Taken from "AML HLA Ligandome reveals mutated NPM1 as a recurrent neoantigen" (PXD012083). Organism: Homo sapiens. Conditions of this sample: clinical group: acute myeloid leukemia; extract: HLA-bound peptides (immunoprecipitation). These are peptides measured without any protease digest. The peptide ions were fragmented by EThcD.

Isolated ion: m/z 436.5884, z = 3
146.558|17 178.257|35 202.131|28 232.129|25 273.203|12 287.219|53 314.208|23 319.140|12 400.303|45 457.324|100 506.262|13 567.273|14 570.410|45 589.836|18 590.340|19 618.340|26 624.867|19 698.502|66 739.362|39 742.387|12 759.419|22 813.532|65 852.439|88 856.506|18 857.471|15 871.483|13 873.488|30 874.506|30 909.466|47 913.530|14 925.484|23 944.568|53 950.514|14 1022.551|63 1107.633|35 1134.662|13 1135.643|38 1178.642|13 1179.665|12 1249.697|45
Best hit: RLIGIKDMYAK (99%)
Chemical formula: C59H102N16O15S; Calculated monoisotopic mass: 1306.7431 Da; Intensity explained: 65%; Backbone bonds with an ion: 10 of 10; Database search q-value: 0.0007; Protein match: Small ribosomal subunit protein uS5m (MRPS5, P82675); Location: 325-335; Taxon: Homo sapiens; Measured neutral mass: 1306.743 Da; Residues the ladder does not order: none
Matched peaks: {"202.131": "z2", "287.219": "c2", "400.303": "c3", "457.324": "c4", "570.410": "c5", "589.836": "c10++", "590.340": "c10++ isotope", "698.502": "c6", "739.362": "z6", "813.532": "c7", "852.439": "z7", "909.466": "z8", "925.484": "y8", "944.568": "c8", "1022.551": "z9", "1107.633": "c9", "1135.643": "z10"}